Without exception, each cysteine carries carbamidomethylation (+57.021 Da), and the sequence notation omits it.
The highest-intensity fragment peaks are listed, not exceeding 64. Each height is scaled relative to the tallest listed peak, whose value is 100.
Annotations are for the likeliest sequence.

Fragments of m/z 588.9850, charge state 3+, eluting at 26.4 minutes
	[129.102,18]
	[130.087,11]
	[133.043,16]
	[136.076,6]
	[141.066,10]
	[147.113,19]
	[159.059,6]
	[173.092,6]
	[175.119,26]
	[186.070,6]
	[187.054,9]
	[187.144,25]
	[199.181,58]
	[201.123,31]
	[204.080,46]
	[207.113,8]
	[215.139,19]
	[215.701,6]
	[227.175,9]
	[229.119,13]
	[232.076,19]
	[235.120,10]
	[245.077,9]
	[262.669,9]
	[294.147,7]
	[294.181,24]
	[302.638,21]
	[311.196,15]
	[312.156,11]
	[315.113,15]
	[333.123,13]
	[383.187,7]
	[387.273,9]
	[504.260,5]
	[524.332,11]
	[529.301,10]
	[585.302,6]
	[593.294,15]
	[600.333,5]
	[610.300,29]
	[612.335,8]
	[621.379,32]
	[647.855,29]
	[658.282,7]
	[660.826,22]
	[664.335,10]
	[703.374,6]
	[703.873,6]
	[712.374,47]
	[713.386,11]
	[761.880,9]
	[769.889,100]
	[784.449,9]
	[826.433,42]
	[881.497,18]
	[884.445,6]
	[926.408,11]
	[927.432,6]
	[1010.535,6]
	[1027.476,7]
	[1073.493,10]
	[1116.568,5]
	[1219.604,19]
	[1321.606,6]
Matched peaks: 175.119 y1+, 387.273 y3+, 524.332 y4+, 262.669 y4++, 621.379 y5+, 311.196 y5++, 784.449 y6+, 881.497 y7+, 1010.535 y8+, 612.335 y10++, 647.855 y11++, 712.374 y12++, 769.889 y13++, 826.433 y14++, 227.175 b2+, 884.445 b8+, 703.374 y12-H2O++, 703.873 y12-NH3++, 199.181 a2+, 201.123 internal-LD-CO, 229.119 internal-LD, 235.120 internal-PH, 245.077 internal-DE, 136.076 immonium Y
Candidate: LLDEAGREPYPHLVR
Estimated confidence: confident, 99%
Modifications: none | Calculated monoisotopic mass: 1763.9319 Da | Mass error: +0.7 ppm | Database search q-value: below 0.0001 | Taxon: Echinococcus multilocularis

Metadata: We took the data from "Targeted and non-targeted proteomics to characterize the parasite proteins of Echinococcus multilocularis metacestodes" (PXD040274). Organism: Echinococcus multilocularis. Sample conditions: material: metacestode vesicle tissue; method: nanoLC C18, Q Exactive, data-dependent label-free. Proteolysis was carried out with trypsin. Which fragmentation method? HCD.